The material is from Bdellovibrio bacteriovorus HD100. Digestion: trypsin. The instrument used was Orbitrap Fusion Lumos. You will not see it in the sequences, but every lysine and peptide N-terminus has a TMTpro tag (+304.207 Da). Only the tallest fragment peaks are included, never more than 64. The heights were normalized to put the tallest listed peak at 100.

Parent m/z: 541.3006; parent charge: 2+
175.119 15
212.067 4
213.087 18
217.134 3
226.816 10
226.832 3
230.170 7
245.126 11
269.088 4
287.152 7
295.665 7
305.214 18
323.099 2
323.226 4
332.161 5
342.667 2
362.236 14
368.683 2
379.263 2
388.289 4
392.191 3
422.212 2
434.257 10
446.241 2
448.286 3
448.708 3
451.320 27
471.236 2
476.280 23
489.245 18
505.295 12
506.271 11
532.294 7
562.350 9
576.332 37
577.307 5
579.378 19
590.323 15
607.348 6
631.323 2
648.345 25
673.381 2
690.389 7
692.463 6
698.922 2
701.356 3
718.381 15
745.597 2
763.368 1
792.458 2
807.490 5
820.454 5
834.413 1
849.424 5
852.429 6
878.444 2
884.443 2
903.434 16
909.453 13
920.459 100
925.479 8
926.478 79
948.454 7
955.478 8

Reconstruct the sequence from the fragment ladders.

Precursor (2+) at m/z 541.3006: neutral mass 1080.587 Da.

y series | from C-terminus | start H2O + H+ (19.018):
y1 175.119: +156.101 = R
y? 506.271: +331.152 = residues left unassigned
y? 577.307: +71.036 = A
y? 648.345: +71.038 = A
Delta mass, final y ion to intact peptide (MH+): 433.25 = E with the terminal +304.21

The b-ion series, read from the N-terminus, with a start of 1.007 (one proton):
b1 434.257: +433.250 = E with the terminal +304.21
b2 505.295: +71.038 = A
b3 576.332: +71.037 = A
b4 673.381: +97.049 = P
b5 820.454: +147.073 = F
Delta mass, final b ion to full peptide (MH+ minus water): 243.13 = a gap consistent with R + S

The complement of y 175.119 lies 87.03 from b 820.454: S

matched_peptide = EAAPFSR; calculated_mass = 1080.589 Da.

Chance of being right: 0.99
Identified fragments:
  175.119 y1
  245.126 y2-17
  305.214 intact tag
  332.161 PFS internal
  392.191 y3-17
  434.257 b1
  489.245 y4-17
  505.295 b2
  506.271 y4
  532.294 precursor-18^2+
  576.332 b3
  577.307 y5
  631.323 y6-17
  648.345 y6
  673.381 b4
  792.458 a5
  820.454 b5
Looks chimeric with: GNNQPDIQK (3+), giving y1 451.320, b2 476.280, y2 579.378, b3 590.323, y3 692.463, b4 718.381, y4 807.490